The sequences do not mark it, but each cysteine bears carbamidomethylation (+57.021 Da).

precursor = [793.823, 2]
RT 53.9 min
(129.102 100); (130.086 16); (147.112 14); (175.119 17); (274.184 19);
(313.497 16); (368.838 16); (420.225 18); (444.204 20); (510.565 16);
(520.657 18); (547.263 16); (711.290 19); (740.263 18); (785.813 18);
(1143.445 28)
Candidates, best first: {"KAEDGCNTCMCLK": "90%"}
Modifications: only the fixed ones; Theoretical neutral mass: 1585.6357 Da; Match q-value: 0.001; Neutral mass: 1585.631 Da
Assignments:
- y1, 147.112
- y3, 420.225
- y5, 711.290
- y9, 1143.445
- b4, 444.204
- y1-H2O, 129.102
- y1-NH3, 130.086

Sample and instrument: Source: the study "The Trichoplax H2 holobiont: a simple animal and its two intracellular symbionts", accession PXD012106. The sample material stems from Trichoplax sp. H2. Proteins were digested with trypsin. Setup: Q Exactive, HCD.